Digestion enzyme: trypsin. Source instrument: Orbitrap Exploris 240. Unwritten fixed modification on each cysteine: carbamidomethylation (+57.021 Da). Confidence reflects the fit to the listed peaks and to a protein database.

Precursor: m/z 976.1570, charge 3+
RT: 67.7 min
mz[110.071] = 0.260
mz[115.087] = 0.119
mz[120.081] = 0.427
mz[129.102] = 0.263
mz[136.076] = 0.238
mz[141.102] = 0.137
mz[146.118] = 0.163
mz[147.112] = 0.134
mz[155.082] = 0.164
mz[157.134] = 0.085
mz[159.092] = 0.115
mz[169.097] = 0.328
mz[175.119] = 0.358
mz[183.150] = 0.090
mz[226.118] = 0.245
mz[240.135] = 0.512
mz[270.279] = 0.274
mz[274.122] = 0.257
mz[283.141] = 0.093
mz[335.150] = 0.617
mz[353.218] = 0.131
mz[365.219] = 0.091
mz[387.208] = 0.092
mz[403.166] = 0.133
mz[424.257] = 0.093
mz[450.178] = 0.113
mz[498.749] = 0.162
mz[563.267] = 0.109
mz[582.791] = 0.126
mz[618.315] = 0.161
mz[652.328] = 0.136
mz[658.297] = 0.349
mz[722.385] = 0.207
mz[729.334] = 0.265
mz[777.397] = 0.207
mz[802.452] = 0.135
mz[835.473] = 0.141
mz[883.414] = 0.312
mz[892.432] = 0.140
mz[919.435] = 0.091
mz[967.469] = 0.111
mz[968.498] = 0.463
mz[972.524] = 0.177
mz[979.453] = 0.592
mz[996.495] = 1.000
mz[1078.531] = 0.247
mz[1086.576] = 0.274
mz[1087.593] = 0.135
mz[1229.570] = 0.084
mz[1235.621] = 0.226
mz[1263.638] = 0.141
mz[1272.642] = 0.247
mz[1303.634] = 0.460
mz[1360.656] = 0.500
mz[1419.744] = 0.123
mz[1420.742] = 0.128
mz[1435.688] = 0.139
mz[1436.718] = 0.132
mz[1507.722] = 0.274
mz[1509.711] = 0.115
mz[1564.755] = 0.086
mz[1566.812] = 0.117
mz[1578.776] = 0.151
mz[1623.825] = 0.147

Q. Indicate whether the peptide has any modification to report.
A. No, none.

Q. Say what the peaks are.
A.
- 120.081: Imm-F
- 141.102: int(AP-CO)
- 155.082: int(PG)
- 169.097: int(AP)
- 175.119: y1
- 226.118: int(PQ)
- 240.135: int(PAA)
- 283.141: int(GPQ)
- 335.150: y2
- 353.218: int(IPAA)
- 365.219: int(PGIP)
- 424.257: int(PAALA)
- 450.178: y3
- 498.749: b10²⁺
- 563.267: y4
- 582.791: b12²⁺
- 618.315: b13²⁺
- 652.328: y11²⁺
- 658.297: b6
- 729.334: b7
- 777.397: y6
- 883.414: b9
- 892.432: y7
- 968.498: a10
- 979.453: y8
- 996.495: b10
- 1078.531: y9
- 1235.621: b13
- 1303.634: y11
- 1360.656: y12
- 1419.744: b15
- 1420.742: b15 isotope
- 1507.722: y13
- 1566.812: b16
- 1578.776: y14
- 1623.825: b17

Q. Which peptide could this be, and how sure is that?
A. RMPGTDAPGIPAALAFGPQVSDTLLDCR
Chance of being right: 0.99
Other possibilities: nothing close

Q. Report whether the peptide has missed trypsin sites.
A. 1 missed: after R1.

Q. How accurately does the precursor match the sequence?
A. Error in ppm: +0.5 (calculated m/z 976.1565).